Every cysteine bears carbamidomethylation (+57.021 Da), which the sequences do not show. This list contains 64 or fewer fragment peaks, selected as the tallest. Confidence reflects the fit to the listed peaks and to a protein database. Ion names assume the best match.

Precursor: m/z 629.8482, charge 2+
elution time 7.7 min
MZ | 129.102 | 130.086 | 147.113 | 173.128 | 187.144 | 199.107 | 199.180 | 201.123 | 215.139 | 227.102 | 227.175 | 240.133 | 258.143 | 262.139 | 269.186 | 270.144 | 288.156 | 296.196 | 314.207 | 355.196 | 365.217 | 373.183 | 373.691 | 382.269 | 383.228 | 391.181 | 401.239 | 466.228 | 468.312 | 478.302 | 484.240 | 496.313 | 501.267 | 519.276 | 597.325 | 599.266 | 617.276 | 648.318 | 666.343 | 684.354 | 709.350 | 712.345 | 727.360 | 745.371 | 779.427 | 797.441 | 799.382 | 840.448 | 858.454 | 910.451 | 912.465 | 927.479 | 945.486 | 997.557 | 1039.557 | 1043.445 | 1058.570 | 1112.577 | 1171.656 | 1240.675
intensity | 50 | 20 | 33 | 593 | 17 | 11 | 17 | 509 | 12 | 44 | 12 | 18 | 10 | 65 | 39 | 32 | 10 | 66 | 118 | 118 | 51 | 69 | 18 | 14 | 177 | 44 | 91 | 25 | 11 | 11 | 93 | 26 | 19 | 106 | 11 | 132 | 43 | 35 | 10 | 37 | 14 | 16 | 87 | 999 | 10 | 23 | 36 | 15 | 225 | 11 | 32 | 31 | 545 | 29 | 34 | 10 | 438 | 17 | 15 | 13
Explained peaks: y1-H2O (129.102), y1-NH3 (130.086), y1 (147.113), a2 (173.128), int(PE-CO) (199.107), int(LL-CO) (199.180), b2 (201.123), int(PE) (227.102), int(LL) (227.175), int(EK-H2O) (240.133), int(EK) (258.143), y2 (262.139), b3-H2O (296.196), b3 (314.207), int(PEK) (355.196), b4-H2O (383.228), y3 (391.181), b4 (401.239), int(PEKE) (484.240), b5-H2O (496.313), y4-H2O (501.267), y4 (519.276), int(PEKED) (599.266), y5 (648.318), y6-H2O (727.360), y6 (745.371), y7-H2O (840.448), y7 (858.454), y8-H2O (927.479), y8 (945.486), b9 (997.557), y9 (1058.570), b10 (1112.577), y10 (1171.656)
Rank 1: SLLSLPEKEDK
Conf.: confident
Could also be: -
Formula: C55H95N13O20
Error: +0.2 ppm
Share of listed intensity explained: 89%
Backbone bonds with an ion: 10 of 10
Precursor neutral mass: 1257.682 Da
Order not fixed by the main ion series: none

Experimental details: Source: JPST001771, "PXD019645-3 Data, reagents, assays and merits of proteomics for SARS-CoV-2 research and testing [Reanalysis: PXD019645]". Cell lysates digested, peptides fractionated into many fractions (possibly stable isotope labelled), analysed by LC-MS/MS on an Orbitrap Fusion Lumos; reanalysed with MaxQuant. Recorded for this sample: material: cells. Protein digestion was performed with trypsin. These spectra were measured on Orbitrap Fusion Lumos.